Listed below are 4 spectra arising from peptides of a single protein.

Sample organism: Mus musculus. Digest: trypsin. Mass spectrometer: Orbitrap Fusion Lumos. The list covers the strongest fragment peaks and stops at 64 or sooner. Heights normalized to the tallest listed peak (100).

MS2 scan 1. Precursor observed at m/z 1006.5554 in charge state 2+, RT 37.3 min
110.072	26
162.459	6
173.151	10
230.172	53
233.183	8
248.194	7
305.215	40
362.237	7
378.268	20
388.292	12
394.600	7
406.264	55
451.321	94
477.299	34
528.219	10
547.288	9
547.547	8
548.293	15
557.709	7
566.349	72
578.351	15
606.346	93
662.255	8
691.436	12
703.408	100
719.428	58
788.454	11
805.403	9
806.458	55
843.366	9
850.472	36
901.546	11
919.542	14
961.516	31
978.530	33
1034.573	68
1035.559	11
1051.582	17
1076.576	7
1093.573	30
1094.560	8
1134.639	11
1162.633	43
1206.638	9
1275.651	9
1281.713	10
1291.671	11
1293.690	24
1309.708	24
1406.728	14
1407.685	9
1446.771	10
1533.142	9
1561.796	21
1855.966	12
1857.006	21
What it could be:
- (+304.21)-TAELSLDQFHDK(+304.21) | 99%
Explained peaks:
110.072	26	imm(H)
162.459	6	unassigned
173.151	10	unassigned
230.172	53	unassigned
233.183	8	unassigned
248.194	7	unassigned
305.215	40	whole tag
362.237	7	unassigned
378.268	20	a1
388.292	12	unassigned
394.600	7	unassigned
406.264	55	b1
451.321	94	y1
477.299	34	b2
528.219	10	internal DQFH
547.288	9	y6^2
547.547	8	unassigned
548.293	15	unassigned
557.709	7	unassigned
566.349	72	y2
578.351	15	a3
606.346	93	b3
662.255	8	unassigned
691.436	12	a4
703.408	100	y3
719.428	58	b4
788.454	11	b5-H2O
805.403	9	unassigned
806.458	55	b5
843.366	9	unassigned
850.472	36	y4
901.546	11	b6-H2O
919.542	14	b6
961.516	31	y5-NH3
978.530	33	y5
1034.573	68	b7
1035.559	11	unassigned
1051.582	17	unassigned
1076.576	7	unassigned
1093.573	30	y6
1094.560	8	unassigned
1134.639	11	a8
1162.633	43	b8
1206.638	9	y7
1275.651	9	y8-H2O
1281.713	10	a9
1291.671	11	b9-H2O
1293.690	24	y8
1309.708	24	b9
1406.728	14	unassigned
1407.685	9	unassigned
1446.771	10	b10
1533.142	9	unassigned
1561.796	21	b11
1855.966	12	unassigned
1857.006	21	unassigned

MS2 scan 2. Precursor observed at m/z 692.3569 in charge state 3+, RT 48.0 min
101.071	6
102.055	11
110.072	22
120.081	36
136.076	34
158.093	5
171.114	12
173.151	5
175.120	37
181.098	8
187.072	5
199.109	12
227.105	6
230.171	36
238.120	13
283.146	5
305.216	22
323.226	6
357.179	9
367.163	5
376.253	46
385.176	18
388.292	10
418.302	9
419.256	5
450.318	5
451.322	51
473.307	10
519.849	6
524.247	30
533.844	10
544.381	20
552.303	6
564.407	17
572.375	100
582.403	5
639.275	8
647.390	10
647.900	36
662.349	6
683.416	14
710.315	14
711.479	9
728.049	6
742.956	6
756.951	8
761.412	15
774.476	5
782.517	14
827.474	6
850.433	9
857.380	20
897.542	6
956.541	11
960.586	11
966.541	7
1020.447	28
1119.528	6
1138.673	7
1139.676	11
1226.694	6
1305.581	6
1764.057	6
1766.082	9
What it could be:
- (+304.21)-APVPTGEVYFADSFDR | 99%
Explained peaks:
101.071	6	unassigned
102.055	11	imm(E)
110.072	22	unassigned
120.081	36	imm(F)
136.076	34	imm(Y)
158.093	5	y1-NH3
171.114	12	internal PT-CO
173.151	5	unassigned
175.120	37	y1
181.098	8	internal PT-H2O
187.072	5	internal GE
199.109	12	internal PT
227.105	6	unassigned
230.171	36	unassigned
238.120	13	unassigned
283.146	5	unassigned
305.216	22	whole tag
323.226	6	unassigned
357.179	9	unassigned
367.163	5	unassigned
376.253	46	b1
385.176	18	internal PTGE
388.292	10	unassigned
418.302	9	unassigned
419.256	5	unassigned
450.318	5	unassigned
451.322	51	unassigned
473.307	10	b2
519.849	6	unassigned
524.247	30	y4
533.844	10	unassigned
544.381	20	a3
552.303	6	unassigned
564.407	17	unassigned
572.375	100	b3
582.403	5	unassigned
639.275	8	y5
647.390	10	unassigned
647.900	36	unassigned
662.349	6	unassigned
683.416	14	unassigned
710.315	14	y6
711.479	9	unassigned
728.049	6	unassigned
742.956	6	unassigned
756.951	8	unassigned
761.412	15	unassigned
774.476	5	unassigned
782.517	14	unassigned
827.474	6	unassigned
850.433	9	unassigned
857.380	20	y7
897.542	6	unassigned
956.541	11	b7
960.586	11	unassigned
966.541	7	unassigned
1020.447	28	y8
1119.528	6	unassigned
1138.673	7	unassigned
1139.676	11	unassigned
1226.694	6	unassigned
1305.581	6	y11
1764.057	6	unassigned
1766.082	9	unassigned
Another precursor seems to contribute: (+304.21)-K(+304.21)ISELDAFLK(+304.21)/3 at m/z 692.77, with 451.322 y1 | 564.407 y2 | 711.479 y3 | 782.517 y4 | 897.542 y5 | 1226.694 y8

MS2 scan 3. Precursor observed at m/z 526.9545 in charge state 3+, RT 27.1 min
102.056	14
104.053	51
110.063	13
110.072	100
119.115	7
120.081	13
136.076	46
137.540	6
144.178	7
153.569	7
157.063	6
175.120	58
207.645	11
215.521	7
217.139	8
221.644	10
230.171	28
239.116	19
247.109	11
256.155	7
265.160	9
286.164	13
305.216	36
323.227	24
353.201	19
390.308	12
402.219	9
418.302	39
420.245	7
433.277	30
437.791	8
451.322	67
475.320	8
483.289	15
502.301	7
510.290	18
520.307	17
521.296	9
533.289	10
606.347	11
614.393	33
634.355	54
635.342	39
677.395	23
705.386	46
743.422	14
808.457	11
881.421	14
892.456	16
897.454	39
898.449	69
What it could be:
- (+304.21)-QSNAMEYK(+304.21) | 99%
Explained peaks:
102.056	14	imm(E)
104.053	51	imm(M)
110.063	13	unassigned
110.072	100	unassigned
119.115	7	unassigned
120.081	13	unassigned
136.076	46	imm(Y)
137.540	6	unassigned
144.178	7	unassigned
153.569	7	unassigned
157.063	6	unassigned
175.120	58	unassigned
207.645	11	unassigned
215.521	7	unassigned
217.139	8	unassigned
221.644	10	unassigned
230.171	28	unassigned
239.116	19	unassigned
247.109	11	unassigned
256.155	7	unassigned
265.160	9	unassigned
286.164	13	unassigned
305.216	36	whole tag
323.227	24	unassigned
353.201	19	unassigned
390.308	12	unassigned
402.219	9	unassigned
418.302	39	unassigned
420.245	7	unassigned
433.277	30	b1
437.791	8	unassigned
451.322	67	y1
475.320	8	unassigned
483.289	15	unassigned
502.301	7	b2-H2O
510.290	18	unassigned
520.307	17	b2
521.296	9	unassigned
533.289	10	unassigned
606.347	11	a3
614.393	33	y2
634.355	54	b3
635.342	39	unassigned
677.395	23	a4
705.386	46	b4
743.422	14	y3
808.457	11	unassigned
881.421	14	unassigned
892.456	16	unassigned
897.454	39	unassigned
898.449	69	unassigned

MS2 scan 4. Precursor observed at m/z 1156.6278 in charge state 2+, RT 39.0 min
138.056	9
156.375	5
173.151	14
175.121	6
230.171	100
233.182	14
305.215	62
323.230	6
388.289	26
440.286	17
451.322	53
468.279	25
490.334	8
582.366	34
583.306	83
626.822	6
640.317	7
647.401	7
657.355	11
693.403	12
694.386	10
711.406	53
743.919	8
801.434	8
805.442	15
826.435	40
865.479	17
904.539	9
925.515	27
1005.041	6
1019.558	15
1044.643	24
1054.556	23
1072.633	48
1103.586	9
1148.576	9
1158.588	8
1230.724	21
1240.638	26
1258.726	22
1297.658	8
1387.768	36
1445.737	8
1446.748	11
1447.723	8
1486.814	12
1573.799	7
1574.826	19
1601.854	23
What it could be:
- (+304.21)-YDGK(+304.21)WEVDEMK(+304.21) | 99%
Explained peaks:
138.056	9	unassigned
156.375	5	unassigned
173.151	14	unassigned
175.121	6	unassigned
230.171	100	unassigned
233.182	14	unassigned
305.215	62	whole tag
323.230	6	unassigned
388.289	26	unassigned
440.286	17	a1
451.322	53	y1
468.279	25	b1
490.334	8	internal GK(+304.21)
582.366	34	y2
583.306	83	b2
626.822	6	unassigned
640.317	7	b3
647.401	7	unassigned
657.355	11	unassigned
693.403	12	y3-H2O
694.386	10	b6^2
711.406	53	y3
743.919	8	b7^2
801.434	8	b8^2
805.442	15	unassigned
826.435	40	y4
865.479	17	y9^2
904.539	9	unassigned
925.515	27	y5
1005.041	6	unassigned
1019.558	15	unassigned
1044.643	24	a4
1054.556	23	y6
1072.633	48	b4
1103.586	9	unassigned
1148.576	9	unassigned
1158.588	8	unassigned
1230.724	21	a5
1240.638	26	y7
1258.726	22	b5
1297.658	8	unassigned
1387.768	36	b6
1445.737	8	unassigned
1446.748	11	unassigned
1447.723	8	unassigned
1486.814	12	b7
1573.799	7	unassigned
1574.826	19	unassigned
1601.854	23	b8

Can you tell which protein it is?
Calnexin (Canx, P35564).

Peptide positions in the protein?
APVPTGEVYFADSFDR (63-78), YDGKWEVDEMK (101-111), TAELSLDQFHDK (172-183), QSNAMEYK (509-516).

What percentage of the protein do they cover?
They account for 47 of the protein's 591 residues (8%).